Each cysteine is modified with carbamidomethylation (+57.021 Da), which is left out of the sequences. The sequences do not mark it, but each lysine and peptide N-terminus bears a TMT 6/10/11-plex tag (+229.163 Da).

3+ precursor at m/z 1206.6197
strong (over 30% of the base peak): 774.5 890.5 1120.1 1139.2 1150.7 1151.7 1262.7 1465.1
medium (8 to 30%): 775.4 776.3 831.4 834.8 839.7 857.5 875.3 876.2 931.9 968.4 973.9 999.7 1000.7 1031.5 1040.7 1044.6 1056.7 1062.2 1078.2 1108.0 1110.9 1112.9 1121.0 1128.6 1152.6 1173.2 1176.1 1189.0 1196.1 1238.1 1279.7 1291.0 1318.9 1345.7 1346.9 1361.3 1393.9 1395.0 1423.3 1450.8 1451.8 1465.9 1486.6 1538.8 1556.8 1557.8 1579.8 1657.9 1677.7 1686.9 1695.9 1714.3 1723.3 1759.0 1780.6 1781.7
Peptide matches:
1) GPPPPVGPAGSGYSGGLALAEYDQPYGGFLDILR (0.90)
Formula: C164[13C]4H250N39[15N]O49 | Precursor error: -0.9 ppm | Cleavages seen: 11 of 33 | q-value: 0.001 | Species: Homo sapiens | Observed mass: 3616.837 Da
Fragment matches: 890.5: y_8+ | 1150.7: y_10+ | 1556.8: y_13+ | 1238.1: y_23++ | 774.5: b_6+ | 831.4: b_7+ | 999.7: b_9+ | 1056.7: b_10+ | 1450.8: b_14+ | 1677.7: b_17+ | 839.7: b_17++ | 875.3: b_18++ | 1031.5: b_21++ | 1538.8: y_13-H2O+ | 1345.7: y_26++ or b_13-H2O+ | 775.4: b_6+ isotope | 1451.8: b_14+ isotope

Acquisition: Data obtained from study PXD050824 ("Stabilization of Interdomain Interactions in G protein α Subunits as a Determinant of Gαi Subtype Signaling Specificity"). The biological material was derived from Homo sapiens. The protein sample was treated with trypsin for digestion. Spectra were acquired by CID fragmentation; the instrument was Orbitrap Fusion. The fragment scans are low resolution (about ±0.5 m/z).